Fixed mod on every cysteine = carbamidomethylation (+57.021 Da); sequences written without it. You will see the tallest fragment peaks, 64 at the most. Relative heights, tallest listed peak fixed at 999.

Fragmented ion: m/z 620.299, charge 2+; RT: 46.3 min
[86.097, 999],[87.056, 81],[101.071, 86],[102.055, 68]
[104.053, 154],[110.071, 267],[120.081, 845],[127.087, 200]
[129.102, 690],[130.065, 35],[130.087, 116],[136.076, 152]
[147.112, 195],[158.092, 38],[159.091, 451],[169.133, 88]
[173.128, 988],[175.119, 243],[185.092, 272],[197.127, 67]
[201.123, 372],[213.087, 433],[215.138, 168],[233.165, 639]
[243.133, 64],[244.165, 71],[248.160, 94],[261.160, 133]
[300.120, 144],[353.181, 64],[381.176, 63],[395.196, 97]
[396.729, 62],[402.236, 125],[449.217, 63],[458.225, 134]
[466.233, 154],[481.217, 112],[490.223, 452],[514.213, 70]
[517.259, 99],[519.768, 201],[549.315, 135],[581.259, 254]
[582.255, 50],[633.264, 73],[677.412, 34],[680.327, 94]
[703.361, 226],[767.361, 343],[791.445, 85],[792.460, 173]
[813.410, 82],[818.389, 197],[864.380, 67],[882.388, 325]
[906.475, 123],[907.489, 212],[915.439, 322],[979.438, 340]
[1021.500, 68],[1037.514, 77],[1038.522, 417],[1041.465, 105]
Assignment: LFPDSVDAM[Oxidation]TK - confident
Modified residues: oxidation on M9 | Formula: C54H86N12O19S | Explained intensity: 54% | Bond coverage: 9 of 10 | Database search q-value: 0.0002 | Species: Dreissena polymorpha | Neutral mass: 1238.583 Da
Fragment ions: 86.097 (imm(L/I)) | 104.053 (imm(M)) | 120.081 (imm(F)) | 129.102 (y1-H2O) | 130.087 (y1-NH3) | 147.112 (y1) | 233.165 (a2) | 248.160 (y2) | 261.160 (b2) | 300.120 (PDS internal) | 395.196 (y3) | 402.236 (y4-CH4SO) | 458.225 (y9-CH4SO²⁺) | 466.233 (y4) | 481.217 (y9-H2O²⁺) | 490.223 (y9²⁺) | 514.213 (PDSVD internal) | 517.259 (y5-CH4SO) | 581.259 (y5) | 680.327 (y6) | 703.361 (y7-CH4SO) | 767.361 (y7) | 818.389 (y8-CH4SO) | 864.380 (y8-H2O) | 882.388 (y8) | 915.439 (y9-CH4SO) | 979.438 (y9)
Further peaks fit a co-eluting peptide: SIMDNKFNIR, charge 2, m/z 619.32; its peaks: 175.119 (y1) | 201.123 (b2) | 549.315 (y4) | 677.412 (y5) | 791.445 (y6) | 906.475 (y7) | 1037.514 (y8)

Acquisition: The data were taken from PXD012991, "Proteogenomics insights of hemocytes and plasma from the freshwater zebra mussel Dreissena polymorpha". Source species: Dreissena polymorpha. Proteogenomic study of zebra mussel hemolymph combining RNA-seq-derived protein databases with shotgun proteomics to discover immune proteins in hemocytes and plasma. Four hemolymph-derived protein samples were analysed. Peptides were generated by digestion with trypsin. Data were collected on Q Exactive.